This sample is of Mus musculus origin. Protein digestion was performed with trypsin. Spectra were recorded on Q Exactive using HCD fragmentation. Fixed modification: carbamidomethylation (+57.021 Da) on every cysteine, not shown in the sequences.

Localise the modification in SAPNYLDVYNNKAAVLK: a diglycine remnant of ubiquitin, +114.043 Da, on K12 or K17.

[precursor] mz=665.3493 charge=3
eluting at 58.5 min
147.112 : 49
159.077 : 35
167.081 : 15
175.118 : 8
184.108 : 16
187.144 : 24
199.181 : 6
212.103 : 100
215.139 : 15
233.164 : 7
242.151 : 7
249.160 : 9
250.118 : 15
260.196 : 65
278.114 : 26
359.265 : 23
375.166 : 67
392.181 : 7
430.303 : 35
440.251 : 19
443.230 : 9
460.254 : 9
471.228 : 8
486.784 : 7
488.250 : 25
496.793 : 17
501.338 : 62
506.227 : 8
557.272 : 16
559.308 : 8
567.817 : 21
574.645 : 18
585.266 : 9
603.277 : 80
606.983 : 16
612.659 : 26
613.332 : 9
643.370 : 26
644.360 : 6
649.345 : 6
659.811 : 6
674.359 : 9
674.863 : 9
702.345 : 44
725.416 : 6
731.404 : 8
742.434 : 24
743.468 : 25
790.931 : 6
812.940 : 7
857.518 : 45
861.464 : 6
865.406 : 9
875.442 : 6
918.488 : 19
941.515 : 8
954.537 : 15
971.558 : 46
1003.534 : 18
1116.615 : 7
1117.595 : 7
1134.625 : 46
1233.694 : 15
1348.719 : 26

The fragment evidence, y1+ at 147.112, y2+ at 260.196 and y5+ at 501.338, agrees with K12 but not with K17. The modification is assigned to K12: SAPNYLDVYNNK[GG]AAVLK.

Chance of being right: 0.99
Peaks accounted for: 147.11 y1+, 159.08 b2+, 184.11 internal-PN-CO, 212.10 internal-PN, 242.15 internal-AAV, 250.12 internal-NY-CO, 260.20 y2+, 278.11 internal-NY, 359.27 y3+, 375.17 internal-PNY, 392.18 internal-YLD, 430.30 y4+, 471.23 internal-NNK[GG], 488.25 internal-PNYL, 501.34 y5+, 506.23 internal-NYLD, 559.31 y9-NH3++, 567.82 y9++, 603.28 internal-PNYLD, 612.66 y15+++, 674.86 y11++, 702.35 internal-PNYLDV, 731.40 y12++, 812.94 y13++, 857.52 y7+, 918.49 y15++, 954.54 y8-NH3+, 971.56 y8+, 1117.60 y9-NH3+, 1134.63 y9+, 1233.69 y10+, 1348.72 y11+